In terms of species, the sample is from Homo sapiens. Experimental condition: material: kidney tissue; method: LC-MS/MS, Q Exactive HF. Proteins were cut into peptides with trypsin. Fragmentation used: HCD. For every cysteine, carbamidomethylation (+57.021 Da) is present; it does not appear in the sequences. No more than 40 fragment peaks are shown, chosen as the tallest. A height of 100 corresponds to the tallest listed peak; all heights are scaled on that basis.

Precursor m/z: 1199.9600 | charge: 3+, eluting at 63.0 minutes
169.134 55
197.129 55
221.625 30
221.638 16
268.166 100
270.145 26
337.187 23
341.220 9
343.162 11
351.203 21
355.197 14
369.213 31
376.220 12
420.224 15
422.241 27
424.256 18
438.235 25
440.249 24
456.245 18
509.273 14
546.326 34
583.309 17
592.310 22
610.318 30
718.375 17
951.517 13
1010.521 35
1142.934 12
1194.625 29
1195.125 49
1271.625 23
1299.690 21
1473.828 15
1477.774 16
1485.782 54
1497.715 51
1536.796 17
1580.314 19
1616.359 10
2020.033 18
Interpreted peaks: 376.220 (y3), 546.326 (y5), 718.375 (y7), 1271.625 (y12), 1497.715 (y14), 2020.033 (y19), 1010.521 (y19++), 1194.625 (y23++), 1299.690 (y25++), 1485.782 (y29++), 270.145 (b3), 369.213 (b4), 440.249 (b5), 351.203 (b4-H2O), 422.241 (b5-H2O), 509.273 (b6-H2O), 610.318 (b7-H2O), 341.220 (a4), 169.134 (internal PV-CO), 197.129 (internal PV), 268.166 (internal APV), 343.162 (internal ENV), 355.197 (internal PVAS), 424.256 (internal PPTK), 456.245 (internal PVAST), 583.309 (internal PSSTPI), 1195.125 (y23++ iso1)
Candidate: TAPVASTPSSTPIPALSPPTKVPEPNENVGDAVQTK
Assignment confidence: highly likely, 90%
Chemical formula: C157H257N41O55 | Calculated mass: 3596.8574 Da | Precursor error: +0.2 ppm | From protein: Pogo transposable element with ZNF domain (POGZ, Q7Z3K3) | Position in protein: 429-464 | Observed mass: 3596.858 Da